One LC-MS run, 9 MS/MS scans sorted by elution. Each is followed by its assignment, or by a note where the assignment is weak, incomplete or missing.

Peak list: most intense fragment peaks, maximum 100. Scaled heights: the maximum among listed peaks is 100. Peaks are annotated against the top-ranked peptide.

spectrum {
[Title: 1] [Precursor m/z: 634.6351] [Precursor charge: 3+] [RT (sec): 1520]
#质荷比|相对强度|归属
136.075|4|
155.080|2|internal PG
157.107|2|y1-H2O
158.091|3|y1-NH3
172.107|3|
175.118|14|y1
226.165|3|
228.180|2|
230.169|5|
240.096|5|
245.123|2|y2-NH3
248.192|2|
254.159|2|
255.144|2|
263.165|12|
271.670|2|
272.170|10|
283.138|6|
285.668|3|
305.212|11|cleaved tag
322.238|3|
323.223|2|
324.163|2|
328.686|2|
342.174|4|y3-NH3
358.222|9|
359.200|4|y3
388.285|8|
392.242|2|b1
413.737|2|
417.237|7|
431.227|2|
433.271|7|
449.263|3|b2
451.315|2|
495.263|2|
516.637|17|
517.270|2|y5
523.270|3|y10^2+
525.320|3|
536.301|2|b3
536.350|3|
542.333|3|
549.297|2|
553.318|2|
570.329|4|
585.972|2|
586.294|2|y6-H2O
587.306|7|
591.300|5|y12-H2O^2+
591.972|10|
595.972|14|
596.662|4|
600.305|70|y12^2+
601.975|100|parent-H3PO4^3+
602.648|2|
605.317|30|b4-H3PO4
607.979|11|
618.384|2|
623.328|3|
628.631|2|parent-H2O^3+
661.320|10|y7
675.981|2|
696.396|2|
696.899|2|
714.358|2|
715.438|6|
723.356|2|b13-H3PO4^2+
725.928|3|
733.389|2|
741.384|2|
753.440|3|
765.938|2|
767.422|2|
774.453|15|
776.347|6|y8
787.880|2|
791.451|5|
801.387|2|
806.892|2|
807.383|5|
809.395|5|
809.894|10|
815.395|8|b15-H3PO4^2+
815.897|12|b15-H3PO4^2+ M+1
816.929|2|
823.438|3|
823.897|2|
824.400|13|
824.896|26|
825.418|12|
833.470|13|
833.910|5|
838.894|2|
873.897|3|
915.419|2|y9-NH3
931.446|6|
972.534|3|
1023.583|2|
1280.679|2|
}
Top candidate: [TMTpro]-SGSS[Phospho]PGLRDGSGTPSR (confident)
Formula: C67[13C]7H126N23[15N]2O31P; Backbone bonds with an ion: 10 of 15

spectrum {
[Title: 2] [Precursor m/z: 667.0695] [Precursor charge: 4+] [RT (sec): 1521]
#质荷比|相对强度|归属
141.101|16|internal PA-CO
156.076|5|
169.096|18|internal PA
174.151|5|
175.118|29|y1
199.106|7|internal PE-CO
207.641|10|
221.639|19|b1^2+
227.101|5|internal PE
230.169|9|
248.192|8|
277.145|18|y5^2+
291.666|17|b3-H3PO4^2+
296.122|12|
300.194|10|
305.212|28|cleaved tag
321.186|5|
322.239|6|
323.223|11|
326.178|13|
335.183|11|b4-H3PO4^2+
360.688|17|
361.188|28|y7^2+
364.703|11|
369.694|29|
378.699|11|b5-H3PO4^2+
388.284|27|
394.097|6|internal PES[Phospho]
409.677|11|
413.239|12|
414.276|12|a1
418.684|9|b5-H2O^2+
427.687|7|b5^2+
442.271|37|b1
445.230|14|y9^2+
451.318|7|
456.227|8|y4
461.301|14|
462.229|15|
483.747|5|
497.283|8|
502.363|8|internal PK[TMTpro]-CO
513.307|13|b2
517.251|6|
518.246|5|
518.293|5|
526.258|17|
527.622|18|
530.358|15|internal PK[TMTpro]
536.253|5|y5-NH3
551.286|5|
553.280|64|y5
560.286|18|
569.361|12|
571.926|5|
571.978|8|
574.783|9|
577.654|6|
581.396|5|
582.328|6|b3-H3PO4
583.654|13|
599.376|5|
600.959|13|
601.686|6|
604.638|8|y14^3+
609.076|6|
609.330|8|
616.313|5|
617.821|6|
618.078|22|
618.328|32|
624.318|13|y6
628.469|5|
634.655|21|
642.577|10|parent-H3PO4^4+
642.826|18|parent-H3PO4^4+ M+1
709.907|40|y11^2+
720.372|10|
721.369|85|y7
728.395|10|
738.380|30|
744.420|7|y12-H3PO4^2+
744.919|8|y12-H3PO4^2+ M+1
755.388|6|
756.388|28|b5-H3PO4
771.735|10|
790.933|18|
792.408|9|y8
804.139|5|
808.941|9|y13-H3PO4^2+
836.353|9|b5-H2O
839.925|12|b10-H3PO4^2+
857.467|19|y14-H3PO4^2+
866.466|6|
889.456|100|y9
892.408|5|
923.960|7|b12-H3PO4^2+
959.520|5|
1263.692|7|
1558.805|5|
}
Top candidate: [TMTpro]-HAS[Phospho]SSPES[Phospho]PK[TMTpro]PAPAPGSHR (fairly confident)
Formula: C96[13C]14H177N29[15N]4O39P2; Backbone bonds with an ion: 11 of 18

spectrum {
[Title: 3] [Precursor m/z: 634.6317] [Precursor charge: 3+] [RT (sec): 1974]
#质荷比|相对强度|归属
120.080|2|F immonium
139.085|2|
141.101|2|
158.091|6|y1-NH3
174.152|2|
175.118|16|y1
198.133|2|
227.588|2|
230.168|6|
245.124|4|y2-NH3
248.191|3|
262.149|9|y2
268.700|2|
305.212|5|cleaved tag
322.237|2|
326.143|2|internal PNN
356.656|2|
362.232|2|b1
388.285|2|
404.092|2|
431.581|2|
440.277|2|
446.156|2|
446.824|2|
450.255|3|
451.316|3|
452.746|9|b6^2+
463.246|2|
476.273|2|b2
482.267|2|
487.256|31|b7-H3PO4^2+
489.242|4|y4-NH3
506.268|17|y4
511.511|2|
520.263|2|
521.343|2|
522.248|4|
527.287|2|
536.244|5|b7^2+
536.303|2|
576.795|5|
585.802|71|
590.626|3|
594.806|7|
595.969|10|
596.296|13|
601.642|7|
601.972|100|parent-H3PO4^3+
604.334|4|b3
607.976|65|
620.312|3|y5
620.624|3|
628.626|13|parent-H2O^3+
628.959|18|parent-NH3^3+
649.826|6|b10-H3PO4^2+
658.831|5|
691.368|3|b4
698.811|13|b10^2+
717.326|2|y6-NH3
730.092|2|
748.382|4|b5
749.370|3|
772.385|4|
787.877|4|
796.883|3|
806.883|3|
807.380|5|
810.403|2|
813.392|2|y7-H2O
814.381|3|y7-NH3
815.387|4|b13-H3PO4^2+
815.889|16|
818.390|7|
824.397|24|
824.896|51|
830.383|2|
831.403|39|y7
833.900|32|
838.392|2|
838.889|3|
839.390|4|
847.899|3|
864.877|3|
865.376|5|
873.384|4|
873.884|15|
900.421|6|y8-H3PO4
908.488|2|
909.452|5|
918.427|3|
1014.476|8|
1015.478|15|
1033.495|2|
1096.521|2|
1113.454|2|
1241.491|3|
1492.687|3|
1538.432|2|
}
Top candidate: [TMTpro]-GNQSGRS[Phospho]PNNPFSR (confident)
Formula: C69[13C]7H122N25[15N]2O28P; Backbone bonds with an ion: 11 of 13

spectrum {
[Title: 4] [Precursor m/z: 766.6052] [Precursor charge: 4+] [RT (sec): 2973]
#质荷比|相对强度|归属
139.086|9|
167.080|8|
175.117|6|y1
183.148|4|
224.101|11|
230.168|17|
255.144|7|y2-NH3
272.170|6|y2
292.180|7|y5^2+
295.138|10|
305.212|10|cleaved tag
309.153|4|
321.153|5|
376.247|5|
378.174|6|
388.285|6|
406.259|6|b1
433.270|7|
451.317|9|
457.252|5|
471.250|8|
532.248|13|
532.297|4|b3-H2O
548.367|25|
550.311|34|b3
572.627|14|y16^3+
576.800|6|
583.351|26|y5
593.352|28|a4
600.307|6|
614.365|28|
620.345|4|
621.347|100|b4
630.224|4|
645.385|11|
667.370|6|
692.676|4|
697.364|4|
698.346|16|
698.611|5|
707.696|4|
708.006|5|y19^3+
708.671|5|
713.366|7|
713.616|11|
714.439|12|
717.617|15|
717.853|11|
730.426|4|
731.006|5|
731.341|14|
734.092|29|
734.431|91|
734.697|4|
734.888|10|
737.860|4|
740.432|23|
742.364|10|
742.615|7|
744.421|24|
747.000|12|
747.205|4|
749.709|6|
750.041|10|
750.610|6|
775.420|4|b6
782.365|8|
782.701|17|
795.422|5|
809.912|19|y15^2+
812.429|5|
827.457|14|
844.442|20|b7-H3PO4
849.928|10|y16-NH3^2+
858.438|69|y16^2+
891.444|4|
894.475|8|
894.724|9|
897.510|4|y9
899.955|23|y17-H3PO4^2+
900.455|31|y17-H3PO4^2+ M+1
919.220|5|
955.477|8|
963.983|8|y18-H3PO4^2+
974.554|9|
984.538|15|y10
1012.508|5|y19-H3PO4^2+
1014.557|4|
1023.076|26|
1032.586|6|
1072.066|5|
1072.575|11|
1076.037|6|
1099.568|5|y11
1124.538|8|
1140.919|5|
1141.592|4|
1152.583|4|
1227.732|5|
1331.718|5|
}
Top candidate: [TMTpro]-TSGAPGS[Phospho]PQT[Phospho]PPERHDSGGSLPLTPR (confident)
Formula: C117[13C]7H202N36[15N]2O48P2; Backbone bonds with an ion: 13 of 25

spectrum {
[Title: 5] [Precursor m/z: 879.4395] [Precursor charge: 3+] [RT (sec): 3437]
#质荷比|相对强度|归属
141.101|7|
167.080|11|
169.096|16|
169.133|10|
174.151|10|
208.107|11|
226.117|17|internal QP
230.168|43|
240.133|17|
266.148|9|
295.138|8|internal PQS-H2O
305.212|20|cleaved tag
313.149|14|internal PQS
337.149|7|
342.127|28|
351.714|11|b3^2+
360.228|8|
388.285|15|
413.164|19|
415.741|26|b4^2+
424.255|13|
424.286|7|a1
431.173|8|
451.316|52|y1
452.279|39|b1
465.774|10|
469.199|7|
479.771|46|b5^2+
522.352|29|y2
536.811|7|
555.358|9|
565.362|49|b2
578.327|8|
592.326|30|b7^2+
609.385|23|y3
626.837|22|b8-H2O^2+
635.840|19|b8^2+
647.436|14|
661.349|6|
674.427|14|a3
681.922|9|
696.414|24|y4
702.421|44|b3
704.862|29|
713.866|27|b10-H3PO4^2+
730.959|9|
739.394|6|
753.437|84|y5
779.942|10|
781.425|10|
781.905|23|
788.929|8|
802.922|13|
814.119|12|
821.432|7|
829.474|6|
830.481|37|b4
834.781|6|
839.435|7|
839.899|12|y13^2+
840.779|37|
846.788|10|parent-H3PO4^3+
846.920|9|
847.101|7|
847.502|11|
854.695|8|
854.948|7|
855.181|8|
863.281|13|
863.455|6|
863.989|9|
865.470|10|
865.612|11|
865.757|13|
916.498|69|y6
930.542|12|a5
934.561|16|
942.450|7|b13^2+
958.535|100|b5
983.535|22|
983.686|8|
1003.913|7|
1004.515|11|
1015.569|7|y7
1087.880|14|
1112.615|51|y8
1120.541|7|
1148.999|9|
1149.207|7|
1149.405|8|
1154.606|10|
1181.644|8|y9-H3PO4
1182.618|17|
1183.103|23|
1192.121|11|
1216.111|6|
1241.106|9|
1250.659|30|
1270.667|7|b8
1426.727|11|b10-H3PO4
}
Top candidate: [TMTpro]-FIHQQPQSSS[Phospho]PVYGSSAK[TMTpro] (leaning); alternatively [TMTpro]-FIHQQPQSS[Phospho]SPVYGSSAK[TMTpro] (doubtful)
The site of the modification is ambiguous.

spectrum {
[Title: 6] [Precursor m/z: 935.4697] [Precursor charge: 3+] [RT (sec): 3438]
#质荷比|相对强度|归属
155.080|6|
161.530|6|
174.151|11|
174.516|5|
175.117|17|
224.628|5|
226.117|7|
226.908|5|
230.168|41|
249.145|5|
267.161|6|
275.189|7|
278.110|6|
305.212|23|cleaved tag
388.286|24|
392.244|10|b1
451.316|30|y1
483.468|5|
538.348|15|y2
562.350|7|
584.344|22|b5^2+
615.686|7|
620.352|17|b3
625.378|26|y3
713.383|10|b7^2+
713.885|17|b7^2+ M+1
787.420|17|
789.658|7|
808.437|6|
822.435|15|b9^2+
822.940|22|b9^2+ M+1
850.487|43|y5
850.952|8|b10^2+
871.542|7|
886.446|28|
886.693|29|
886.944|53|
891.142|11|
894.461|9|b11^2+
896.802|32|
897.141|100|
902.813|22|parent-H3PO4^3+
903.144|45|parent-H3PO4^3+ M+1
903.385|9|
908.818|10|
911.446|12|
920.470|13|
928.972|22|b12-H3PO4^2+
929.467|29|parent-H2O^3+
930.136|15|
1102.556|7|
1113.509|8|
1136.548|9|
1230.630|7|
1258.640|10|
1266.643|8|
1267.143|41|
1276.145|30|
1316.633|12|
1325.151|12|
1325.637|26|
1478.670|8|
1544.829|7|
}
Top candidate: [TMTpro]-SIDK[TMTpro]DEEFAGSS[Phospho]PQSSK[TMTpro] (fairly confident)
Formula: C99[13C]21H194N23[15N]6O44P; Backbone bonds with an ion: 11 of 16

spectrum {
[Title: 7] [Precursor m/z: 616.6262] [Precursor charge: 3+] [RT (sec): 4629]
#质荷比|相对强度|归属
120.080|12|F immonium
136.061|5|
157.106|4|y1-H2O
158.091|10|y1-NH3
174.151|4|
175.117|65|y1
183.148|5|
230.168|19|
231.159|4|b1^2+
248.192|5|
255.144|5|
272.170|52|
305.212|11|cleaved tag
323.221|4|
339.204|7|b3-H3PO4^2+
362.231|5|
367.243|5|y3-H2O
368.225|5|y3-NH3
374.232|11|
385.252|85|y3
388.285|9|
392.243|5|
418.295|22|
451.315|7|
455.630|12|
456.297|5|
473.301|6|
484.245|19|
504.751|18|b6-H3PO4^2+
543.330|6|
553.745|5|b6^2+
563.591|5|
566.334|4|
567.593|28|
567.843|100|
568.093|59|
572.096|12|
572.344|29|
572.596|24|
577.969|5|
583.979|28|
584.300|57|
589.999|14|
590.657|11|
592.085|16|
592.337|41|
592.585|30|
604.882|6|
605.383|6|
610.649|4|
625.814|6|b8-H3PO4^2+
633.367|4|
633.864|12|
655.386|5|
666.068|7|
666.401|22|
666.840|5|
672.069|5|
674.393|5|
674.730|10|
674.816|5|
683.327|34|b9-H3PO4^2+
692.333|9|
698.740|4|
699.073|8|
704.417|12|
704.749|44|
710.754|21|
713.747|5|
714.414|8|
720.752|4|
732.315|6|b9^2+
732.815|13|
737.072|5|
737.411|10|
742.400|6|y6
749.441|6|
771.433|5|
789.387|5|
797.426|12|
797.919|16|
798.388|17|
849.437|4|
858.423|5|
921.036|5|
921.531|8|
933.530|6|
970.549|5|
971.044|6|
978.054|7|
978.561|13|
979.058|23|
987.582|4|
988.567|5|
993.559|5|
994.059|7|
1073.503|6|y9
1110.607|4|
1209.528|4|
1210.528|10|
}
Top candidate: [TMTpro]-RFS[Phospho]SEDLEDPLR (fairly confident)
Formula: C70[13C]7H124N19[15N]2O29P; Backbone bonds with an ion: 5 of 11

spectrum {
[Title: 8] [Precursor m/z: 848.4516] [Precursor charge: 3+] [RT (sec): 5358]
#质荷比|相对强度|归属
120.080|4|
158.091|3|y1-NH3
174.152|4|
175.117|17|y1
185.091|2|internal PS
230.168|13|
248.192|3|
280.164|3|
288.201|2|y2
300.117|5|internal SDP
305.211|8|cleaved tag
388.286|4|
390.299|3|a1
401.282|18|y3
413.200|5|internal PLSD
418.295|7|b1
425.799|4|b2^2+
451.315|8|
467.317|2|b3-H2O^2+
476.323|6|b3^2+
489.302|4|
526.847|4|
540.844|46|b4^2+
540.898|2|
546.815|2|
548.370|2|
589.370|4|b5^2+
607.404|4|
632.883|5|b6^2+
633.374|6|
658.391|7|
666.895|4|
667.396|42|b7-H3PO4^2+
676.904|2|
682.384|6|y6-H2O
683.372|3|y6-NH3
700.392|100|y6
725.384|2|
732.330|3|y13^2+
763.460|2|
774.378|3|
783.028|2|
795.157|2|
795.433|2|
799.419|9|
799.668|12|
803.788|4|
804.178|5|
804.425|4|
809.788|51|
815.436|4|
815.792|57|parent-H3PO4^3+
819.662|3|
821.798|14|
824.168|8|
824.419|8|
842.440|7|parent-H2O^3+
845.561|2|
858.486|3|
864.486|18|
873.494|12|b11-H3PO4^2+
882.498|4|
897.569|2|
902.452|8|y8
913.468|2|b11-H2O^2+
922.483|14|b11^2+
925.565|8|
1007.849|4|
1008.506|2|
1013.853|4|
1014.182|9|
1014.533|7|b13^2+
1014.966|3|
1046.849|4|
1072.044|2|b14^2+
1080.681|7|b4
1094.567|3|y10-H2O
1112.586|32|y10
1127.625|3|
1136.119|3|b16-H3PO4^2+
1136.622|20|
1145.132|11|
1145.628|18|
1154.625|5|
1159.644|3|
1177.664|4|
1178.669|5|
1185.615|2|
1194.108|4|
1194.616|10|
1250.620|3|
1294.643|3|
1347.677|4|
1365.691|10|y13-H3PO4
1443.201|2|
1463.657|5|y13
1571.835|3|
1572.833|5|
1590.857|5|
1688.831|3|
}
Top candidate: [TMTpro]-IK[TMTpro]TEPSS[Phospho]PLSDPSDIIR (confident)
Formula: C96[13C]14H186N23[15N]4O38P; Backbone bonds with an ion: 13 of 16

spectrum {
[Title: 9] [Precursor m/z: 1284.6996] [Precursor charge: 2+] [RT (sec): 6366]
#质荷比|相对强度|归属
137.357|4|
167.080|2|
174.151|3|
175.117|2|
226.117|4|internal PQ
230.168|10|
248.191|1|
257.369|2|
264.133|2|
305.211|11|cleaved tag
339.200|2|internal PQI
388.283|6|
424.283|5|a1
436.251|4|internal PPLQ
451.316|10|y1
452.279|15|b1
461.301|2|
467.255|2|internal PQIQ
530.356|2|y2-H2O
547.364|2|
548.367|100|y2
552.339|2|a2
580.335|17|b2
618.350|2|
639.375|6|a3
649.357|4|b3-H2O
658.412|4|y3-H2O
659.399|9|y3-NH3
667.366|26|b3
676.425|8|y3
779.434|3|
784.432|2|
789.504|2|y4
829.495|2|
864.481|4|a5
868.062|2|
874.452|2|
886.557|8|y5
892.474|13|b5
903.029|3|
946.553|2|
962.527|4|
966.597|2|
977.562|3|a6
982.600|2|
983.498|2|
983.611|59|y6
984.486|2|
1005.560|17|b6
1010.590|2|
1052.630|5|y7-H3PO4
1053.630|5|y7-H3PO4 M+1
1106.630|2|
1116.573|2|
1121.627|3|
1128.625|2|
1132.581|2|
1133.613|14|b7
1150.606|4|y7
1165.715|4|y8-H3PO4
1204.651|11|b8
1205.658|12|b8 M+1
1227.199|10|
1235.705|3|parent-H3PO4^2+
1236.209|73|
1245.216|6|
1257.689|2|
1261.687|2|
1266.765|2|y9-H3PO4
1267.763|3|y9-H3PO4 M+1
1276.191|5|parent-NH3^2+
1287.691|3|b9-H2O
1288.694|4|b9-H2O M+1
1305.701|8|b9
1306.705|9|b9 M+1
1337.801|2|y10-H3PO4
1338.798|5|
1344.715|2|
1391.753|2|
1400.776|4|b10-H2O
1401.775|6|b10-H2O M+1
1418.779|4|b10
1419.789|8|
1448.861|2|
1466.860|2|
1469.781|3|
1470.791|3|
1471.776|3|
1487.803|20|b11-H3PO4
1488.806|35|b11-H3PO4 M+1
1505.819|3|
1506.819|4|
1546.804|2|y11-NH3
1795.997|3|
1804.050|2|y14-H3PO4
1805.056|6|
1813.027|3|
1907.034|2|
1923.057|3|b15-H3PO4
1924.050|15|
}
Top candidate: [TMTpro]-FQSPQIQATIS[Phospho]PPLQPK[TMTpro] (confident)
Formula: C102[13C]14H189N24[15N]4O34P; Backbone bonds with an ion: 15 of 16

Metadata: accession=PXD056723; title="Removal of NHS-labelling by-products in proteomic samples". Species in the dataset: Homo sapiens and Bos taurus. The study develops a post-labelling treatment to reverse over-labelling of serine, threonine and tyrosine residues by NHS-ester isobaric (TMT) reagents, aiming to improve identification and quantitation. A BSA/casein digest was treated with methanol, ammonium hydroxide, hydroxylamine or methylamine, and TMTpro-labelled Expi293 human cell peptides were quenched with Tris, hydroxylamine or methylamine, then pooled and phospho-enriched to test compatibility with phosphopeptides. The digesting enzyme was trypsin. The instrument in this experiment was Orbitrap Ascend; ions were fragmented by HCD.